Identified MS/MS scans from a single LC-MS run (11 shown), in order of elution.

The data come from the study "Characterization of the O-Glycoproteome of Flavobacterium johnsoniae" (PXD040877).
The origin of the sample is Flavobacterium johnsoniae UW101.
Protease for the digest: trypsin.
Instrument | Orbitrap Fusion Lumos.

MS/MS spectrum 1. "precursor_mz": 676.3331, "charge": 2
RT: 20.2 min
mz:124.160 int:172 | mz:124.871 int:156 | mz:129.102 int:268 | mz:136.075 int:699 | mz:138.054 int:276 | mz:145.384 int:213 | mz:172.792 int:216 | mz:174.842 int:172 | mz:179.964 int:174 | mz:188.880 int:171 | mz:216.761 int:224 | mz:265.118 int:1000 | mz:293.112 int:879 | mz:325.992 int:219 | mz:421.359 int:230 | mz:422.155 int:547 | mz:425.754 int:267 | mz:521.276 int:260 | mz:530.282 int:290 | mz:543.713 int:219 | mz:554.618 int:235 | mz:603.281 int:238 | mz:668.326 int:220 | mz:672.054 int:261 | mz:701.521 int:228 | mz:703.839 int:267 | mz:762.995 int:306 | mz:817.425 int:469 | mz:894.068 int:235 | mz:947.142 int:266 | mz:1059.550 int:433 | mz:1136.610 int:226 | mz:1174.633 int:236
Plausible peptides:
* YEELYKNHQK [90%]
Modified residues: none
Peak identities: 817.425 y6, 1059.550 y8, 530.282 y8²⁺, 293.112 b2, 422.155 b3, 603.281 b9²⁺, 129.102 y1-H2O, 521.276 y8-H2O²⁺, 265.118 a2, 136.075 immonium Y

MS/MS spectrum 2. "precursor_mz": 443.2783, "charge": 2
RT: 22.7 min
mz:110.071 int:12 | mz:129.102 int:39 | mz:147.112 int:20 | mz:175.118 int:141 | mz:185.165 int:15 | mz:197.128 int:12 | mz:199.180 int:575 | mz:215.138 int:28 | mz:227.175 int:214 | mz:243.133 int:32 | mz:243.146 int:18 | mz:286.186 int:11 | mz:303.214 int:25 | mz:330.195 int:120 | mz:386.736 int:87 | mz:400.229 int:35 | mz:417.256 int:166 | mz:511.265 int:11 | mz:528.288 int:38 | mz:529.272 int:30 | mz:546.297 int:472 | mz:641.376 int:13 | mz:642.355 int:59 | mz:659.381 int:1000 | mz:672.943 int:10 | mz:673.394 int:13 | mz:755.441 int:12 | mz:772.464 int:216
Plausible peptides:
* LLIENKR [99%]
Modified residues: none
Peak identities: 175.118 y1, 303.214 y2, 417.256 y3, 546.297 y4, 659.381 y5, 330.195 y5²⁺, 772.464 y6, 386.736 y6²⁺, 227.175 b2, 286.186 y2-NH3, 400.229 y3-NH3, 528.288 y4-H2O, 529.272 y4-NH3, 641.376 y5-H2O, 642.355 y5-NH3, 755.441 y6-NH3, 199.180 a2, 215.138 IE-CO internal, 243.133 IE internal, 243.146 NK internal

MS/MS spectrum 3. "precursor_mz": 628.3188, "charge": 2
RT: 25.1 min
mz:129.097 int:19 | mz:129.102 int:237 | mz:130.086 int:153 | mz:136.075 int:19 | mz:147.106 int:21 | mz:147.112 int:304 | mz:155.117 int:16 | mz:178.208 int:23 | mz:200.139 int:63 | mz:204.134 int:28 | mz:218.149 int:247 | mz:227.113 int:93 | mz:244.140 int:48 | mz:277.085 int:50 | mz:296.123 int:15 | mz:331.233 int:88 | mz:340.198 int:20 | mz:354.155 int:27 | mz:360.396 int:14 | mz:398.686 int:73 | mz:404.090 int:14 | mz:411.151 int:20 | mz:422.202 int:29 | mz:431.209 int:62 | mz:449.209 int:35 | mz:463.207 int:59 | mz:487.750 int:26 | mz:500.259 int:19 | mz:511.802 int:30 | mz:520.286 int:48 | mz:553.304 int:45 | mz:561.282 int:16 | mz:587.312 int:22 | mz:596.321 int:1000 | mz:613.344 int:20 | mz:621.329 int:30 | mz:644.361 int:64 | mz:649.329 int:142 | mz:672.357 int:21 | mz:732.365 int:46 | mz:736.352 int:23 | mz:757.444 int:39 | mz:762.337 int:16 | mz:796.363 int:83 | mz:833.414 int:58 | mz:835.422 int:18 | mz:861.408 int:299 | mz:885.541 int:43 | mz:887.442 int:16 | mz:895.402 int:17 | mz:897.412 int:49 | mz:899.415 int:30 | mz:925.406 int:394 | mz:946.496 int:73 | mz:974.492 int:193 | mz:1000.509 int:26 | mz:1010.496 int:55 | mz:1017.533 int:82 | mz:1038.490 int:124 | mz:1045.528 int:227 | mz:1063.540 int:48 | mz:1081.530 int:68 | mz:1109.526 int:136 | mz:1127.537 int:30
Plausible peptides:
* SRLYEM(+15.99)ELAK [99%]
Modified residues: oxidation on M6
Peak identities: 147.112 y1, 218.149 y2, 331.233 y3, 736.352 y6, 899.415 y7, 244.140 b2, 520.286 b4, 649.329 b5, 796.363 b6, 398.686 b6²⁺, 925.406 b7, 463.207 b7²⁺, 1038.490 b8, 1109.526 b9, 129.102 y1-H2O, 130.086 y1-NH3, 200.139 y2-H2O, 672.357 y6-CH4SO, 835.422 y7-CH4SO, 227.113 b2-NH3, 340.198 b3-NH3, 732.365 b6-CH4SO, 861.408 b7-CH4SO, 974.492 b8-CH4SO, 1045.528 b9-CH4SO, 621.329 a5, 897.412 a7, 1010.496 a8, 1081.530 a9, 596.321 precursor-CH4SO²⁺, 136.075 immonium Y
Likely co-fragmented peptide: SFHKIPLTEGK, 2+, precursor 628.85. Ions: 204.134 y2, 500.259 b4, 613.344 b5, 644.361 y6, 757.444 y7, 885.541 y8

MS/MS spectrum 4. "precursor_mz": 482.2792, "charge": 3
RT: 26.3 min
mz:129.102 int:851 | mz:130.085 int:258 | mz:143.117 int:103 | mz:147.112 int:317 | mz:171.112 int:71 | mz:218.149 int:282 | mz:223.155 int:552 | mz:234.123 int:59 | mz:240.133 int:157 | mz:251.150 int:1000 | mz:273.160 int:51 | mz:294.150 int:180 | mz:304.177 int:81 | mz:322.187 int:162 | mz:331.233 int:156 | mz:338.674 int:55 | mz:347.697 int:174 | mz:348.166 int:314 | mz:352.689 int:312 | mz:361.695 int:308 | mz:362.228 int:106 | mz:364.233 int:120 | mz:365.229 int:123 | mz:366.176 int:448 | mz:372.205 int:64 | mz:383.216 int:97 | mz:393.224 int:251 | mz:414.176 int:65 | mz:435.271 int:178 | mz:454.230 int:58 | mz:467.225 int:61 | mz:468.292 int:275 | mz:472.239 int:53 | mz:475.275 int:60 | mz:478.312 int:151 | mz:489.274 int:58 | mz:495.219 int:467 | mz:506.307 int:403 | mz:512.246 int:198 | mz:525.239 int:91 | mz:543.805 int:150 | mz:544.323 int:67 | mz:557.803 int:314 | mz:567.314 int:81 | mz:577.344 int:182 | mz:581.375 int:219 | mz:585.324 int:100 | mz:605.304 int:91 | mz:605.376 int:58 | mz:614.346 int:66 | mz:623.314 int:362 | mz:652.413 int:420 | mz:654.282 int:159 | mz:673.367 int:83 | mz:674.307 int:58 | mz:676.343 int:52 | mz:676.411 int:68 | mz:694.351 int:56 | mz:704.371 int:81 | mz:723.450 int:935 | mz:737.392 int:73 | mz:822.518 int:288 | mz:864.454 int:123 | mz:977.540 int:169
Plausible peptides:
* HLDEKVAALHLAK [99%]
Modified residues: none
Peak identities: 147.112 y1, 218.149 y2, 331.233 y3, 468.292 y4, 581.375 y5, 652.413 y6, 723.450 y7, 362.228 y7²⁺, 822.518 y8, 251.150 b2, 366.176 b3, 495.219 b4, 623.314 b5, 361.695 b6²⁺, 864.454 b8, 977.540 b9, 489.274 b9²⁺, 557.803 b10²⁺, 614.346 b11²⁺, 129.102 y1-H2O, 130.085 y1-NH3, 348.166 b3-H2O, 605.304 b5-H2O, 704.371 b6-H2O, 352.689 b6-H2O²⁺, 223.155 a2, 467.225 a4, 143.117 VA-CO internal, 171.112 VA internal, 322.187 ALH internal, 364.233 LHL internal, 393.224 AALH internal, 435.271 ALHL internal, 472.239 DEKV internal

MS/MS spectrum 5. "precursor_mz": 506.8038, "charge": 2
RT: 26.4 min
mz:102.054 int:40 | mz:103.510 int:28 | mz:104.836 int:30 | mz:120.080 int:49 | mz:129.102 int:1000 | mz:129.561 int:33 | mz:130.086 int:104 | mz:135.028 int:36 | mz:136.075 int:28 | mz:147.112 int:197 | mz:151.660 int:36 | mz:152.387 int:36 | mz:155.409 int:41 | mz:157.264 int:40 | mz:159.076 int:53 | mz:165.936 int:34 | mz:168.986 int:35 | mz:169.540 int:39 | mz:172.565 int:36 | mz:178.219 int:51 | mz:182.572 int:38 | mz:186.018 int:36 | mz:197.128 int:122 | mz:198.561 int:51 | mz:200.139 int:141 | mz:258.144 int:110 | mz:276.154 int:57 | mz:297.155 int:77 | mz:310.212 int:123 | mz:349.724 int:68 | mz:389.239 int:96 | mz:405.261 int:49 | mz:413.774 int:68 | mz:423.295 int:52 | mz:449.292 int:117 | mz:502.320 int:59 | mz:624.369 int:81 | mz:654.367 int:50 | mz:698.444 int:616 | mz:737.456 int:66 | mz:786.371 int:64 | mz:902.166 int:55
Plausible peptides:
* DAKPVILEK [99%]
Modified residues: none
Peak identities: 147.112 y1, 276.154 y2, 389.239 y3, 502.320 y4, 698.444 y6, 349.724 y6²⁺, 413.774 y7²⁺, 449.292 y8²⁺, 624.369 b6, 737.456 b7, 129.102 y1-H2O, 130.086 y1-NH3, 258.144 y2-H2O, 405.261 y7-NH3²⁺, 297.155 b3-H2O, 159.076 a2, 197.128 PV internal, 200.139 AK internal, 310.212 PVI internal, 423.295 PVIL internal, 102.054 immonium E

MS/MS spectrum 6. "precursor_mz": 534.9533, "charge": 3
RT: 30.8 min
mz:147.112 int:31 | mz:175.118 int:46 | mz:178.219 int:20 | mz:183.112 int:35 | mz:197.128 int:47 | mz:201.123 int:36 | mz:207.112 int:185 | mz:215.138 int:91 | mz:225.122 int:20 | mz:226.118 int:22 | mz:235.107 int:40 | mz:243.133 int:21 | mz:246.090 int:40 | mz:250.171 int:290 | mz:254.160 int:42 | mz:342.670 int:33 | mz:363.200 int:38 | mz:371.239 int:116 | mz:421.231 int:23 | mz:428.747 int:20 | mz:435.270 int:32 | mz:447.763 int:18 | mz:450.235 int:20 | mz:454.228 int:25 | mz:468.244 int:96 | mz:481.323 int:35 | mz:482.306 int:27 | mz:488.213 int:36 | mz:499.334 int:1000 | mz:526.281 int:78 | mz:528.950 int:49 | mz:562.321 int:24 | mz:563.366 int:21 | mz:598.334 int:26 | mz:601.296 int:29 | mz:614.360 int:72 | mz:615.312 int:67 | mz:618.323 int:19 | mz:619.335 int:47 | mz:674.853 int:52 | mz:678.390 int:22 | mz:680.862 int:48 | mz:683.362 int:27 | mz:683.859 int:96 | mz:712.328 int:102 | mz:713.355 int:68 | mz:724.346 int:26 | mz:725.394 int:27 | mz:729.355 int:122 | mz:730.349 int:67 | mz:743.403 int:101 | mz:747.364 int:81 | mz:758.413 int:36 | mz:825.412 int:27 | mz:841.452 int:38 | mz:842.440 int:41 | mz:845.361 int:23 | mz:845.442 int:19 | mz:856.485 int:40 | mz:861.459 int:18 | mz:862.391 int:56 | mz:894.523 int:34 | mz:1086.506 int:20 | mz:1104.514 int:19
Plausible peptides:
* ELKDFNLEDPRVK [99%]
Modified residues: none
Peak identities: 147.112 y1, 499.334 y4, 250.171 y4²⁺, 614.360 y5, 743.403 y6, 856.485 y7, 428.747 y7²⁺, 680.862 y11²⁺, 243.133 b2, 747.364 b6, 1104.514 b9, 481.323 y4-H2O, 482.306 y4-NH3, 725.394 y6-H2O, 363.200 y6-H2O²⁺, 225.122 b2-H2O, 468.244 b4-H2O, 615.312 b5-H2O, 729.355 b6-H2O, 842.440 b7-H2O, 1086.506 b9-H2O, 215.138 a2, 528.950 precursor-H2O³⁺, 254.160 PR internal

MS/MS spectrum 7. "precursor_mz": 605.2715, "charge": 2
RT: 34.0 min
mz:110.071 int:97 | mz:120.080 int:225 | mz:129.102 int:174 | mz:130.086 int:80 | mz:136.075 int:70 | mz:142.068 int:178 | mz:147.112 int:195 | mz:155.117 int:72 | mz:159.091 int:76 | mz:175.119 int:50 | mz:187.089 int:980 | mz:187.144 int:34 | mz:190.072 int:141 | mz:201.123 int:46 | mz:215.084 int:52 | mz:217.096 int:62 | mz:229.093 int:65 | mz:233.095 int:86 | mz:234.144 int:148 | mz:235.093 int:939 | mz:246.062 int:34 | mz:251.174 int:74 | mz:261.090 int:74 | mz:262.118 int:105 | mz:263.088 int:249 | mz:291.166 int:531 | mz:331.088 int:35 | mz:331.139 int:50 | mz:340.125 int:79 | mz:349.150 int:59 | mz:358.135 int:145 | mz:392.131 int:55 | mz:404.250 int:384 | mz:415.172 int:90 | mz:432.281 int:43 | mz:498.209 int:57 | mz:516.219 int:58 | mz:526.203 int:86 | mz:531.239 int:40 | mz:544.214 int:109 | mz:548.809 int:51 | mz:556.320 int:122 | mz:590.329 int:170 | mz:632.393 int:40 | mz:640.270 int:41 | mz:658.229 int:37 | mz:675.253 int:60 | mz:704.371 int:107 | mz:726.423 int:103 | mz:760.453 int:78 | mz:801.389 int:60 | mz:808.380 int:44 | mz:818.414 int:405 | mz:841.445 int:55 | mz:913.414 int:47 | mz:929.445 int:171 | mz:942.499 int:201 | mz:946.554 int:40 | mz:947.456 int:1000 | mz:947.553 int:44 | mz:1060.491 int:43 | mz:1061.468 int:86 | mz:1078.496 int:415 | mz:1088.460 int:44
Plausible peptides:
* MMENNWLGSK [99%]
Modified residues: none
Peak identities: 147.112 y1, 234.144 y2, 291.166 y3, 404.250 y4, 590.329 y5, 704.371 y6, 818.414 y7, 947.456 y8, 1078.496 y9, 263.088 b2, 392.131 b3, 129.102 y1-H2O, 130.086 y1-NH3, 801.389 y7-NH3, 929.445 y8-H2O, 1060.491 y9-H2O, 1061.468 y9-NH3, 531.239 y9-NH3²⁺, 235.093 a2, 229.093 NN internal, 233.095 ME-CO internal, 261.090 ME internal, 340.125 ENN-H2O internal, 358.135 ENN internal, 415.172 NNW internal, 544.214 ENNW internal, 159.091 immonium W

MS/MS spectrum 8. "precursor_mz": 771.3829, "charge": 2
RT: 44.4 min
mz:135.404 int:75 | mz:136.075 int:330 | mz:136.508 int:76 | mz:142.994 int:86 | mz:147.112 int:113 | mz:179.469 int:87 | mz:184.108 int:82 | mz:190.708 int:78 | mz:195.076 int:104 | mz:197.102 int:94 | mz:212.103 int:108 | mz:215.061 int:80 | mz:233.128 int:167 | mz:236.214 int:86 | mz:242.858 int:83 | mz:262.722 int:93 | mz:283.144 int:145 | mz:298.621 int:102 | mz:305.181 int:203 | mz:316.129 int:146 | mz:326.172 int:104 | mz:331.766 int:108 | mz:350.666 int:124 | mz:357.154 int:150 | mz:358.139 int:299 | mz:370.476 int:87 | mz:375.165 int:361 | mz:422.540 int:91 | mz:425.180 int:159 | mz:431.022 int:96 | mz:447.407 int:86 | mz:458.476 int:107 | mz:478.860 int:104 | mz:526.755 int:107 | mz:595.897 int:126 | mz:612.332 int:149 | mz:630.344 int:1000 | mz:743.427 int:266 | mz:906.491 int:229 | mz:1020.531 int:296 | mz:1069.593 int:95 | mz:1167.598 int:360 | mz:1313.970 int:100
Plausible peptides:
* NPYFNYLPLDGTK [99%]
Modified residues: none
Peak identities: 147.112 y1, 305.181 y3, 630.344 y6, 743.427 y7, 906.491 y8, 1020.531 y9, 1167.598 y10, 212.103 b2, 375.165 b3, 612.332 y6-H2O, 195.076 b2-NH3, 357.154 b3-H2O, 358.139 b3-NH3, 184.108 a2, 326.172 PLD internal, 425.180 YFN internal, 136.075 immonium Y

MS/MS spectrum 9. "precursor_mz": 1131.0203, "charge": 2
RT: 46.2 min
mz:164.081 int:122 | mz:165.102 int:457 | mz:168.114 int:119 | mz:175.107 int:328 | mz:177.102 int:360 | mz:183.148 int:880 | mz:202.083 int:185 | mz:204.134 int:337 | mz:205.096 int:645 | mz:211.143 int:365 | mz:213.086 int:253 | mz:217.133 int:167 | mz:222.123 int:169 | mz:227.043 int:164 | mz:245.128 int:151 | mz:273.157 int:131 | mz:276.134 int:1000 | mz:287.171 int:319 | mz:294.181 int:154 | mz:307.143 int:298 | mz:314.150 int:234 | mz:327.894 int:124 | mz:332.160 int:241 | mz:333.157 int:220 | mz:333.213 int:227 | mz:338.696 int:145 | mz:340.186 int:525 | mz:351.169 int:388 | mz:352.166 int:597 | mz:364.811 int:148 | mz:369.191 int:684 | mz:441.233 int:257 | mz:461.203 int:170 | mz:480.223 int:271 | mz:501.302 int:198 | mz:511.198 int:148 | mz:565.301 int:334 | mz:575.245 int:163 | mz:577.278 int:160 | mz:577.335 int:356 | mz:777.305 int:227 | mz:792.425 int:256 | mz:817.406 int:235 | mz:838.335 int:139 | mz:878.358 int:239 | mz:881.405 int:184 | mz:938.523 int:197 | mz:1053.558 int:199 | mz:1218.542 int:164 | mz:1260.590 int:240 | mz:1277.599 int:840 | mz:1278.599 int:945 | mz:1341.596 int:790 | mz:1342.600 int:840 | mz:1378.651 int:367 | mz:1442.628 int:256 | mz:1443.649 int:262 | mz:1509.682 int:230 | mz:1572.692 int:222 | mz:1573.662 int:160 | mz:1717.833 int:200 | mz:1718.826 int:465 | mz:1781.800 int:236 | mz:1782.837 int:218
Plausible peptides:
* FGFQPIETPSFENSDTLM(+15.99)GK [99%]
Modified residues: oxidation on M18
Peak identities: 204.134 y2, 351.169 y3, 565.301 y5, 881.405 y8, 1341.596 y12, 1442.628 y13, 205.096 b2, 352.166 b3, 480.223 b4, 577.278 b5, 287.171 y3-CH4SO, 333.157 y3-H2O, 501.302 y5-CH4SO, 817.406 y8-CH4SO, 1277.599 y12-CH4SO, 1378.651 y13-CH4SO, 1717.833 y16-CH4SO, 177.102 a2, 314.150 PSF-H2O internal, 332.160 PSF internal, 340.186 PIE internal, 441.233 PIET internal, 461.203 PSFE internal, 575.245 PSFEN internal, 1278.599 y12-CH4SO M+1, 1342.600 y12 M+1

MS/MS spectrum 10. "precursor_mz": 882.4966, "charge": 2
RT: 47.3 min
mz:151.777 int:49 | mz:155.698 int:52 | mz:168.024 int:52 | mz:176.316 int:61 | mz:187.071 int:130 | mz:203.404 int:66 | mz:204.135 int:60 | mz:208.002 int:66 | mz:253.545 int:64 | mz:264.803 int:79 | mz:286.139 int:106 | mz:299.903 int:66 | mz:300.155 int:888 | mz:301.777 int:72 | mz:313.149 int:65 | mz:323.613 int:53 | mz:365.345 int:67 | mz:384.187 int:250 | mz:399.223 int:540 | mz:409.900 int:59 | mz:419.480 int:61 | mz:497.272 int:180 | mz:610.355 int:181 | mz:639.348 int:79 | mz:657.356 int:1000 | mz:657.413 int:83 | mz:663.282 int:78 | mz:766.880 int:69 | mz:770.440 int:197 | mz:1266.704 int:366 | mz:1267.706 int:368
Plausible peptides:
* DAIVVPSQAIIPIQDGK [90%]
Modified residues: none
Peak identities: 204.135 y2, 657.356 y6, 770.440 y7, 1266.704 y12, 187.071 b2, 300.155 b3, 399.223 b4, 639.348 y6-H2O, 313.149 PSQ internal, 384.187 PSQA internal, 497.272 PSQAI internal, 610.355 PSQAII internal, 1267.706 y12 M+1

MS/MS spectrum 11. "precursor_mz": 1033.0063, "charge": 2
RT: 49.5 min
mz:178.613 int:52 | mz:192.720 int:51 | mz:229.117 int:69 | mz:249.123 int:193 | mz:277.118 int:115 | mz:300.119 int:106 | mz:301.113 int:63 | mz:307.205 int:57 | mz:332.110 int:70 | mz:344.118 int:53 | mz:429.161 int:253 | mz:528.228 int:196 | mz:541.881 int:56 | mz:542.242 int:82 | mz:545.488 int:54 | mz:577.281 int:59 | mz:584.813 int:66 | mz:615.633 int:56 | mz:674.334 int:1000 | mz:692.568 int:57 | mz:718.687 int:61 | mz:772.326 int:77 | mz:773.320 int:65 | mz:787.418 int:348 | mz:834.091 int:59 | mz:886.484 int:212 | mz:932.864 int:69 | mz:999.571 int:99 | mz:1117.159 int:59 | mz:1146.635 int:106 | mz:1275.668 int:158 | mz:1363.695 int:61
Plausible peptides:
* EFANDNVEFLVLPSDEVK [90%]
Modified residues: none
Peak identities: 577.281 y5, 674.334 y6, 787.418 y7, 886.484 y8, 999.571 y9, 1146.635 y10, 1275.668 y11, 277.118 b2, 772.326 b7-H2O, 249.123 a2, 229.117 VE internal, 300.119 PSD internal, 301.113 AND internal, 332.110 SDE internal, 344.118 NDN internal, 429.161 PSDE internal, 528.228 PSDEV internal